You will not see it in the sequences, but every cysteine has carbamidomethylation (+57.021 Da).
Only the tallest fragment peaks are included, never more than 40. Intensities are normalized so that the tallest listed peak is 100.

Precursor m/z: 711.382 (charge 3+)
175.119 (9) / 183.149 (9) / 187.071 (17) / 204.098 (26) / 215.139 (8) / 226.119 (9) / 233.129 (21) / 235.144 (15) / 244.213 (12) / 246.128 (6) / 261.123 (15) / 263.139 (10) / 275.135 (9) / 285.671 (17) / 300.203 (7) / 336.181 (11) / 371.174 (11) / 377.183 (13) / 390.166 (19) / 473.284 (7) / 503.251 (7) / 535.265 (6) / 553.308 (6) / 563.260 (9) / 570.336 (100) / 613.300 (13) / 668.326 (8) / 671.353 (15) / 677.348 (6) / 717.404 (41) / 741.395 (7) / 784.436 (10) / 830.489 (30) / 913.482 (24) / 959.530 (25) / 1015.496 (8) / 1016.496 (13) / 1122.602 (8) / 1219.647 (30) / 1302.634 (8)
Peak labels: 175.12 y_1; 473.28 y_4; 570.34 y_5; 285.67 y_5 2+; 717.40 y_6; 830.49 y_7; 959.53 y_8; 1122.60 y_9; 1219.65 y_10; 671.35 b_6; 336.18 b_6 2+; 784.44 b_7; 913.48 b_8; 1302.63 b_11; 553.31 y_5-NH3; 226.12 internal-PQ; 233.13 internal-PY-CO; 261.12 internal-PY; 371.17 internal-PIC; 390.17 internal-EPY; 503.25 internal-IEPY; 613.30 internal-PICIE
Best candidate: TAKPICIEPYELFPQLGR
Confidence in the match: 99%
Observed mass: 2131.124 Da; Order not fixed by the main ion series: T1-C6, Q15-G17

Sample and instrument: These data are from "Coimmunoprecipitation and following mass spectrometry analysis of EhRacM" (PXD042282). The sample material stems from Entamoeba histolytica HM-1:IMSS. Conditions of this sample: strain: HM-1:IMSS; material: trophozoites; genotype: HA-EhRacM overexpression; treatment: DSP crosslinking; medium: BIS medium; extract: anti-HA co-immunoprecipitation eluate. Proteins were digested with trypsin. Mass spectrometer: Orbitrap Fusion Lumos.